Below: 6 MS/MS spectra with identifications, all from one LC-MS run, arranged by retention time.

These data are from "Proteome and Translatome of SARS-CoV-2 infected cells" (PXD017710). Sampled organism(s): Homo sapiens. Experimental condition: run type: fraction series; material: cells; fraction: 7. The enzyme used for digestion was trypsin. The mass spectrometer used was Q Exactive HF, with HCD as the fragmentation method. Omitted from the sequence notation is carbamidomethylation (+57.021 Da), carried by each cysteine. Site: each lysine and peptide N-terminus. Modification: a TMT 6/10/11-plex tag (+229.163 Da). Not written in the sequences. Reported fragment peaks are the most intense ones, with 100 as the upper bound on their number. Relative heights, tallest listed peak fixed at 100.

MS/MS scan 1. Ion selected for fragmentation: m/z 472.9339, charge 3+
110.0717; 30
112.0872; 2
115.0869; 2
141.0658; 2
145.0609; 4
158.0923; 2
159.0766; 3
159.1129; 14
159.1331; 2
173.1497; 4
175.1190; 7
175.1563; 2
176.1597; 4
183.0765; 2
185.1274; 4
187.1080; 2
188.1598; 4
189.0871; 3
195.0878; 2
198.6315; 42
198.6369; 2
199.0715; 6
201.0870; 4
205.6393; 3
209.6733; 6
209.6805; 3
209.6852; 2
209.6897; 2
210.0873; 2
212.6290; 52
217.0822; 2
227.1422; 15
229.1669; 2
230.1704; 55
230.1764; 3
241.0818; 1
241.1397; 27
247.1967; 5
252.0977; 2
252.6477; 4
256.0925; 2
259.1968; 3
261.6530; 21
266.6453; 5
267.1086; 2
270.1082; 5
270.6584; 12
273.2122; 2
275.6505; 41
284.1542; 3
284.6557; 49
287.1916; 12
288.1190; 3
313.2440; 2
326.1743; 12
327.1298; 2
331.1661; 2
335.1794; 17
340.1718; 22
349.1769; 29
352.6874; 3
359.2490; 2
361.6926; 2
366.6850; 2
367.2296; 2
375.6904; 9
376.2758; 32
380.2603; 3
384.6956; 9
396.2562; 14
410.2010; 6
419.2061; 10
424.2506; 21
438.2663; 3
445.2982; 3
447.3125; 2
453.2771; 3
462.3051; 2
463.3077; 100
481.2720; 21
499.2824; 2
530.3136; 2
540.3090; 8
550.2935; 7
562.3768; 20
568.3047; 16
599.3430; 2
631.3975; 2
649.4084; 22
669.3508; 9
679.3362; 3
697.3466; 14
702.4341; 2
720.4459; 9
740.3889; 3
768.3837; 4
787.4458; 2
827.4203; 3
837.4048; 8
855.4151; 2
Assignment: GHGSEASVSK
Match confidence: 0.99
Assignments:
| m/z | ion |
|---|---|
| 110.0717 | Imm-H |
| 141.0658 | internal-AS-H2O |
| 145.0609 | internal-GS |
| 159.0766 | internal-AS |
| 159.1129 | internal-SV-CO |
| 183.0765 | internal-EA-H2O |
| 187.1080 | internal-SV |
| 189.0871 | internal-SE-CO |
| 195.0878 | internal-HG |
| 199.0715 | internal-SE-H2O |
| 201.0870 | internal-EA |
| 212.6290 | b(2)^2 |
| 217.0822 | internal-SE |
| 230.1704 | cleaved tag |
| 241.1397 | b(3)^2 |
| 259.1968 | a(1) |
| 270.1082 | internal-SEA-H2O |
| 275.6505 | b(4)-H2O^2 |
| 284.6557 | b(4)^2 |
| 287.1916 | b(1) |
| 288.1190 | internal-SEA |
| 340.1718 | b(5)-H2O^2 |
| 349.1769 | b(5)^2 |
| 359.2490 | y(1)-NH3 |
| 375.6904 | b(6)-H2O^2 |
| 376.2758 | y(1) |
| 384.6956 | b(6)^2 |
| 396.2562 | a(2) |
| 419.2061 | b(7)-H2O^2 |
| 424.2506 | b(2) |
| 445.2982 | y(2)-H2O |
| 453.2771 | a(3) |
| 463.3077 | y(2) |
| 481.2720 | b(3) |
| 540.3090 | a(4) |
| 550.2935 | b(4)-H2O |
| 562.3768 | y(3) |
| 568.3047 | b(4) |
| 631.3975 | y(4)-H2O |
| 649.4084 | y(4) |
| 669.3508 | a(5) |
| 679.3362 | b(5)-H2O |
| 697.3466 | b(5) |
| 702.4341 | y(5)-H2O |
| 720.4459 | y(5) |
| 740.3889 | a(6) |
| 768.3837 | b(6) |
| 827.4203 | a(7) |
| 837.4048 | b(7)-H2O |
| 855.4151 | b(7) |

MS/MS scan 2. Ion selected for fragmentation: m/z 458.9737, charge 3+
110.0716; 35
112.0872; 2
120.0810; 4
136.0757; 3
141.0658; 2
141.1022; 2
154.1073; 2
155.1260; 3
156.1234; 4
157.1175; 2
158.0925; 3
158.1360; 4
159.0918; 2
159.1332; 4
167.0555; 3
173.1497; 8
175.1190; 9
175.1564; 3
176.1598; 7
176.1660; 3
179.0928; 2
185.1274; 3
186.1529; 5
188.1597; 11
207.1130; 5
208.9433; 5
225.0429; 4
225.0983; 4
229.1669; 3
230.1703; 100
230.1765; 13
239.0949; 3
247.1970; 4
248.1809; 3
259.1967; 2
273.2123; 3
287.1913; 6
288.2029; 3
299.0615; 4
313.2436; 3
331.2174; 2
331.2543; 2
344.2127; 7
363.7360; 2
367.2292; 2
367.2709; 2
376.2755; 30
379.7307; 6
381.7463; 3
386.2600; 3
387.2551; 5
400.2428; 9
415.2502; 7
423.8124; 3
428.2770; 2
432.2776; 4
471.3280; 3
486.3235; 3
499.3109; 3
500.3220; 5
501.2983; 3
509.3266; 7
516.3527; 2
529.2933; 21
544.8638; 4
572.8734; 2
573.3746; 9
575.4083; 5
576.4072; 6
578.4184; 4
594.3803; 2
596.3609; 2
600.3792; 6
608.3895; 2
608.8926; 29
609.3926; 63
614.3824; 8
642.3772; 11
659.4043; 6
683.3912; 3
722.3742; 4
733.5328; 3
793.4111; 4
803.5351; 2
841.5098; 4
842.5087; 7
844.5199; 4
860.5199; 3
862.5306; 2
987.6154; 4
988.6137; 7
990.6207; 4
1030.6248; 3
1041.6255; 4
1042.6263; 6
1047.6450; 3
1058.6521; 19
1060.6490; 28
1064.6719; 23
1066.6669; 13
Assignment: GGANIKK
Match confidence: 0.90
Assignments:
| m/z | ion |
|---|---|
| 230.1703 | cleaved tag |
| 259.1967 | a(1) |
| 287.1913 | b(1) |
| 344.2127 | b(2) |
| 367.2709 | y(2)^2 |
| 376.2755 | y(1) |
| 387.2551 | a(3) |
| 415.2502 | b(3) |
| 423.8124 | y(3)^2 |
| 500.3220 | b(6)^2 |
| 501.2983 | a(4) |
| 516.3527 | y(5)^2 |
| 529.2933 | b(4) |
| 544.8638 | y(6)^2 |
| 614.3824 | a(5) |
| 642.3772 | b(5) |
| 733.5328 | y(2) |

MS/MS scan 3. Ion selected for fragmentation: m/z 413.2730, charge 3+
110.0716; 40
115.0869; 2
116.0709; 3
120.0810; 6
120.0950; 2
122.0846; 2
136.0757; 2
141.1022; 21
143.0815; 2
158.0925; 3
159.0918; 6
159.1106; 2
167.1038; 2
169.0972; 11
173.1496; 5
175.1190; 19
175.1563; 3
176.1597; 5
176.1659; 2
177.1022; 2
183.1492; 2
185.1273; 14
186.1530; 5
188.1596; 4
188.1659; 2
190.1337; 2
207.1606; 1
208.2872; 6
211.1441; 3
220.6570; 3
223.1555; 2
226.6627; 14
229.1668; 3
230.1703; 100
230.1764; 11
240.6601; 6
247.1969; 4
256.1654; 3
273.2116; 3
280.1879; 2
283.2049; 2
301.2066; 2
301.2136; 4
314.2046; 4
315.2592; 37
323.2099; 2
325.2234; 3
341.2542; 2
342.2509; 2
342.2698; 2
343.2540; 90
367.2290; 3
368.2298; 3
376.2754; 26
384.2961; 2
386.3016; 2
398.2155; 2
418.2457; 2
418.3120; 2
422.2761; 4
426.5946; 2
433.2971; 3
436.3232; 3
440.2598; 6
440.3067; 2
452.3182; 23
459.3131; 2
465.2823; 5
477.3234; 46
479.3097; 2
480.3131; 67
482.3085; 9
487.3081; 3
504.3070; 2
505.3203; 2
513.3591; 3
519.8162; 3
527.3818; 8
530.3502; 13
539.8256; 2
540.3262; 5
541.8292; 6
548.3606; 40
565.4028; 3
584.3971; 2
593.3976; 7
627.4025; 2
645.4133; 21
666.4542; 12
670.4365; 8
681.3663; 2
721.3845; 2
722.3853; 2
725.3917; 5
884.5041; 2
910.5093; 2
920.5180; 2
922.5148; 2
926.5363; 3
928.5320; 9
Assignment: IHLPATK
Match confidence: 0.99
Assignments:
| m/z | ion |
|---|---|
| 110.0716 | Imm-H |
| 141.1022 | internal-PA-CO |
| 169.0972 | internal-PA |
| 183.1492 | internal-LP-CO |
| 211.1441 | internal-LP |
| 230.1703 | cleaved tag |
| 240.6601 | b(2)^2 |
| 314.2046 | y(4)-H2O^2 |
| 315.2592 | a(1) |
| 323.2099 | y(4)^2 |
| 343.2540 | b(1) |
| 376.2754 | y(1) |
| 452.3182 | a(2) |
| 459.3131 | y(2)-H2O |
| 477.3234 | y(2) |
| 480.3131 | b(2) |
| 530.3502 | y(3)-H2O |
| 548.3606 | y(3) |
| 565.4028 | a(3) |
| 593.3976 | b(3) |
| 627.4025 | y(4)-H2O |
| 645.4133 | y(4) |

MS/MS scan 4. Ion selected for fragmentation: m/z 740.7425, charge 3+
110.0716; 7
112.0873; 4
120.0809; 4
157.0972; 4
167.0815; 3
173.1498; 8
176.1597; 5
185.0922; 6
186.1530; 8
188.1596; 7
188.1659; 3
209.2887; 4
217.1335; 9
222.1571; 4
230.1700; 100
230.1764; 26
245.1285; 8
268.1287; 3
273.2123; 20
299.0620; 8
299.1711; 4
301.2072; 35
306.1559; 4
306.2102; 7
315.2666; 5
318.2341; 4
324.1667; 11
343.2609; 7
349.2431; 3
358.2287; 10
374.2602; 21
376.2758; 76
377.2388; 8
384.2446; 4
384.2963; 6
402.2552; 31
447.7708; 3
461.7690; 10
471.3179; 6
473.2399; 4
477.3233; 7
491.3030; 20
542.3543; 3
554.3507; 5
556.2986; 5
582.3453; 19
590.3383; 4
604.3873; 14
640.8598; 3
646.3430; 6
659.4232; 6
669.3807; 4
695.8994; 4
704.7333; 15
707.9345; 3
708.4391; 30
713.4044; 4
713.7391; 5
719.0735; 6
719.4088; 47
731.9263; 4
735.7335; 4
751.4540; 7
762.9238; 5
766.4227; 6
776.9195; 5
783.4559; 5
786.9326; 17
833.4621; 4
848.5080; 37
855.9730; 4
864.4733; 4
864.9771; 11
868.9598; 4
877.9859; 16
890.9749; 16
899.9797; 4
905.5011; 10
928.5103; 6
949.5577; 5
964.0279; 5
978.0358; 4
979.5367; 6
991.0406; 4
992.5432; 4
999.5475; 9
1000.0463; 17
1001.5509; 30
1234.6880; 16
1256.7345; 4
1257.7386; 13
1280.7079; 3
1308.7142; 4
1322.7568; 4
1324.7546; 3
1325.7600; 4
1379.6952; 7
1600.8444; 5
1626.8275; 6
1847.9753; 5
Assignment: ATPM[Oxidation]PSRPSTTPFIDK
Match confidence: 0.99
Assignments:
| m/z | ion |
|---|---|
| 112.0873 | Imm-R-NH3 |
| 120.0809 | Imm-F |
| 230.1700 | cleaved tag |
| 273.2123 | a(1) |
| 301.2072 | b(1) |
| 374.2602 | a(2) |
| 376.2758 | y(1) |
| 384.2446 | b(2)-H2O |
| 402.2552 | b(2) |
| 471.3179 | a(3) |
| 473.2399 | internal-PFID |
| 491.3030 | y(2) |
| 582.3453 | b(4)-CH4SO |
| 604.3873 | y(3) |
| 646.3430 | b(4) |
| 695.8994 | y(10)^2 |
| 719.4088 | precursor-CH4SO^3 |
| 751.4540 | y(4) |
| 848.5080 | y(5) |
| 949.5577 | y(6) |
| 1234.6880 | y(9) |
| 1308.7142 | b(11)-CH4SO |

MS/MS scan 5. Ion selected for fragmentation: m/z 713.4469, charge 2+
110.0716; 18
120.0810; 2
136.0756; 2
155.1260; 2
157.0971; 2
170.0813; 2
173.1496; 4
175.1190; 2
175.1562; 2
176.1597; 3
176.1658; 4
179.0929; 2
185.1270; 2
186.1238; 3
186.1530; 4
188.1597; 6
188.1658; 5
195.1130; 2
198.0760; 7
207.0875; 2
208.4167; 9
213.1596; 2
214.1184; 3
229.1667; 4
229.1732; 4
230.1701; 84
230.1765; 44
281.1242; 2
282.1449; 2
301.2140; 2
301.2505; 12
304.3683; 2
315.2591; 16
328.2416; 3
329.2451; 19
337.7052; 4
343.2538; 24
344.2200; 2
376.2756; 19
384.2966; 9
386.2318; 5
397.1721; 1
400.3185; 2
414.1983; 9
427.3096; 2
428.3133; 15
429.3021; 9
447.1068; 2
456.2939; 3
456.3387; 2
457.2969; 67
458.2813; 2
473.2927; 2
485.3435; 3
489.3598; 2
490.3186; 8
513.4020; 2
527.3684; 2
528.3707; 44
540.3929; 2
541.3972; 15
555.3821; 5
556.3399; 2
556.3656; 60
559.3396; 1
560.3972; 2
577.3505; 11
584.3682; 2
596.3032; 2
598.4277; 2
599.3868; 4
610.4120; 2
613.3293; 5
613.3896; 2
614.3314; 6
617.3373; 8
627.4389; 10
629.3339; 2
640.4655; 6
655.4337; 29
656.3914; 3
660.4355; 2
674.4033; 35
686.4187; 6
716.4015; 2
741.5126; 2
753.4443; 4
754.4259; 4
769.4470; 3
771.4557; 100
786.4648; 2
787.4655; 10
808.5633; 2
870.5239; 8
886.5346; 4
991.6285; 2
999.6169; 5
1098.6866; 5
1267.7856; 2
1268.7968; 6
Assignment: LNVVPPSNK
Match confidence: 0.99
Assignments:
| m/z | ion |
|---|---|
| 186.1238 | internal-NV-CO |
| 195.1130 | internal-PP |
| 214.1184 | internal-NV |
| 230.1701 | cleaved tag |
| 282.1449 | internal-PPS |
| 315.2591 | a(1) |
| 337.7052 | y(4)^2 |
| 343.2538 | b(1) |
| 376.2756 | y(1) |
| 386.2318 | y(5)^2 |
| 429.3021 | a(2) |
| 457.2969 | b(2) |
| 473.2927 | y(2)-NH3 |
| 490.3186 | y(2) |
| 528.3707 | a(3) |
| 556.3656 | b(3) |
| 559.3396 | y(3)-H2O |
| 577.3505 | y(3) |
| 627.4389 | a(4) |
| 655.4337 | b(4) |
| 656.3914 | y(4)-H2O |
| 674.4033 | y(4) |
| 753.4443 | y(5)-H2O |
| 754.4259 | y(5)-NH3 |
| 771.4557 | y(5) |
| 870.5239 | y(6) |

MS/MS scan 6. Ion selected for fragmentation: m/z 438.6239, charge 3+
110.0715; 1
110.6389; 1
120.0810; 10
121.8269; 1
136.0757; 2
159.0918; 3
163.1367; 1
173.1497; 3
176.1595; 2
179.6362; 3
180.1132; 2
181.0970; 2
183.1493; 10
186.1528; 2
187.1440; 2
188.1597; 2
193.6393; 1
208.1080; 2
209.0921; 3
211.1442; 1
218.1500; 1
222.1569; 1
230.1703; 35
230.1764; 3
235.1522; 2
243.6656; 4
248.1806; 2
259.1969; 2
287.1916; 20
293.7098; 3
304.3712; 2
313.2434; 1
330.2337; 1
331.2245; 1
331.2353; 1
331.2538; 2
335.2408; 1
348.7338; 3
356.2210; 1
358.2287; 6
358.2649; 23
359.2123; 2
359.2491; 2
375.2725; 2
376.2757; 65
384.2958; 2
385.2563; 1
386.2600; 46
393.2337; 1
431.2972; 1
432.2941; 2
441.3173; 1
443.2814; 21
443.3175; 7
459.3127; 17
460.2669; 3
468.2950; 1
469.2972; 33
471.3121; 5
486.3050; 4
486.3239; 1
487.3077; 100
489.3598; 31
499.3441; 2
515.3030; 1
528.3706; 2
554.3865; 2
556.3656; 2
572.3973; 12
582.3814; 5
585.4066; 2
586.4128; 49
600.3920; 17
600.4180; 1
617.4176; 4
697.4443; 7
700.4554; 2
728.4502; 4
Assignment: GVTIQPLK
Match confidence: 0.99
Assignments:
| m/z | ion |
|---|---|
| 183.1493 | internal-PL-CO |
| 211.1442 | internal-PL |
| 230.1703 | cleaved tag |
| 259.1969 | a(1) |
| 287.1916 | b(1) |
| 293.7098 | y(3)^2 |
| 358.2649 | a(2) |
| 359.2491 | y(1)-NH3 |
| 376.2757 | y(1) |
| 386.2600 | b(2) |
| 459.3127 | a(3) |
| 469.2972 | b(3)-H2O |
| 487.3077 | b(3) |
| 489.3598 | y(2) |
| 572.3973 | a(4) |
| 582.3814 | b(4)-H2O |
| 586.4128 | y(3) |
| 600.3920 | b(4) |
| 697.4443 | y(4)-NH3 |
| 700.4554 | a(5) |
| 728.4502 | b(5) |